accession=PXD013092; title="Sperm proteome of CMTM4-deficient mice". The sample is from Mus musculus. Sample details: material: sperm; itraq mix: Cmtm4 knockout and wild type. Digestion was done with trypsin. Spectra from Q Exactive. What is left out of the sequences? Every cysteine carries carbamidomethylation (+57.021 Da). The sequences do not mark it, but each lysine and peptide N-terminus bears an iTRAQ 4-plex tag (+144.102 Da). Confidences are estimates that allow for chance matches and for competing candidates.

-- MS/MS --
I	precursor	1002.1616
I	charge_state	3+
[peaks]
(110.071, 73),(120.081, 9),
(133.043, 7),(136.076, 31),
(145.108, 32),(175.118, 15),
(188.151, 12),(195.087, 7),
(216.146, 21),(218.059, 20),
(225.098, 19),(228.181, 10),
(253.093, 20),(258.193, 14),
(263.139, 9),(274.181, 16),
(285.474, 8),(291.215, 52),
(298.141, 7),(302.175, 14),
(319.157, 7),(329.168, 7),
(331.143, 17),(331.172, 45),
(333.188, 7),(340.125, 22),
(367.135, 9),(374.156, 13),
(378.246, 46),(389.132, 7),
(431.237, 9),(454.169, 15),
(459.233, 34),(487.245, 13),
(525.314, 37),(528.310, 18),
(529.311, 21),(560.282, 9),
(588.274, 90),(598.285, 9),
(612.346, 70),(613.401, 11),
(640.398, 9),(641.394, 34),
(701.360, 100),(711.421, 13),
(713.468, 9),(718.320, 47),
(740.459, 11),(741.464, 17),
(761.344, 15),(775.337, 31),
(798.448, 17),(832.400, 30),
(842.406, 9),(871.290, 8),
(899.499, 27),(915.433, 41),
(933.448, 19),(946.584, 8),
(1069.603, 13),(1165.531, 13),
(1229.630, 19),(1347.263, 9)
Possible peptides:
  ADQELMTYSHDNIICGITSVSFSK [0.99]
PTMs: only the fixed ones
Theoretical neutral mass: 3003.4561 Da
Precursor mass error: +2.3 ppm
Intensity explained: 76%
Backbone bonds with an ion: 18 of 23
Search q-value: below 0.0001
Source protein: Guanine nucleotide-binding protein G(I)/G(S)/G(T) subunit beta-1 (Gnb1, P62874)
Residues: 257-280
What each peak is: imm. H = 110.071 | imm. F = 120.081 | imm. C(cam) = 133.043 | imm. Y = 136.076 | cleaved tag = 145.108 | a1 = 188.151 | b1 = 216.146 | CG internal = 218.059 | SH internal = 225.098 | HD internal = 253.093 | y1 = 291.215 | ICG internal = 331.143 | b2 = 331.172 | SHD internal = 340.125 | HDN internal = 367.135 | y2 = 378.246 | a3 = 431.237 | SHDN internal = 454.169 | b3 = 459.233 | y3 = 525.314 | a4 = 560.282 | b4 = 588.274 | y4 = 612.346 | b5 = 701.360 | y5 = 711.421 | b11++ = 718.320 | b12++ = 775.337 | y6 = 798.448 | b6 = 832.400 | y7 = 899.499 | b7-H2O = 915.433 | b7 = 933.448 | y9 = 1069.603 | b9-H2O = 1165.531 | y10 = 1229.630